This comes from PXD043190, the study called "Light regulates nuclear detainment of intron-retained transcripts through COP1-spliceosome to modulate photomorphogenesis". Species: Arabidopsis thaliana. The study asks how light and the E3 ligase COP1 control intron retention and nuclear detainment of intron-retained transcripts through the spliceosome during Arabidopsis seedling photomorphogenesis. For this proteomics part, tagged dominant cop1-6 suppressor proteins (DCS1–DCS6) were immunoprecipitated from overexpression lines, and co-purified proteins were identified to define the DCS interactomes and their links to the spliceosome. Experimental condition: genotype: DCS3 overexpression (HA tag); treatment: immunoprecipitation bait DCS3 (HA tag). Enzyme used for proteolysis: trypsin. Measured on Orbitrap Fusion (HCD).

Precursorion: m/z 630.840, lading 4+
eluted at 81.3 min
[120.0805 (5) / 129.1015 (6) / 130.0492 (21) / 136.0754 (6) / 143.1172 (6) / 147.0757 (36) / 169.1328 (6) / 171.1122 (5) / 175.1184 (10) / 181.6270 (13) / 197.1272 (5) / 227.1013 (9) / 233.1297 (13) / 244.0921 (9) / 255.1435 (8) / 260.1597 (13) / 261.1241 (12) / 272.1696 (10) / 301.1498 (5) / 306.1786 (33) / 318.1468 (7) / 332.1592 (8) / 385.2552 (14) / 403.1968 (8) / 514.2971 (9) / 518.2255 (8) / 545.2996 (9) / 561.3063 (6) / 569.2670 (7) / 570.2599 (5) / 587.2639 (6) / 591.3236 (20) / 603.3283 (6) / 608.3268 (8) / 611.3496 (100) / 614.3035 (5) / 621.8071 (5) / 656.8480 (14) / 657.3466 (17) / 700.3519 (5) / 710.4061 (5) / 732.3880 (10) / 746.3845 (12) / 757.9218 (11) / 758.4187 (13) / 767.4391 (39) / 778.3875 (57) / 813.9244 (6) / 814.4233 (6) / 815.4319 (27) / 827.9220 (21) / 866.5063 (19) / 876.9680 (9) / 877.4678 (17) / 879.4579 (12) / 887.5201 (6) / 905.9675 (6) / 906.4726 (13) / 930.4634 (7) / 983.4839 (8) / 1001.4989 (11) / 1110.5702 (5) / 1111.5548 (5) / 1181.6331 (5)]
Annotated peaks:
143.12  a2
169.13  PV-CO internal
171.11  b2
175.12  y1
197.13  PV internal
227.10  PE internal
233.13  IM(+15.99)-CO internal
244.09  QD internal
255.14  y2-NH3
261.12  IM(+15.99) internal
272.17  y2
306.18  y5²⁺
318.15  b3
385.26  y3
514.30  y4
591.32  b11²⁺
611.35  y5
656.85  b12²⁺
657.35  b12²⁺ isotope
767.44  y7
778.39  b14²⁺
827.92  b15²⁺
866.51  y8
905.97  b17²⁺
906.47  b17²⁺ isotope
1181.63  b11
Peptide candidates:
1. GIM(+15.99)KPRPVSQAMQDVVGVPEIPR, 99%
Modified residues: oxidation on M3; Calculated monoisotopic mass: 2519.3352 Da; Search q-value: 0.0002; Observed mass: 2519.331 Da; Order not fixed by the main ion series: G1-I2, K4-A11, Q13-D14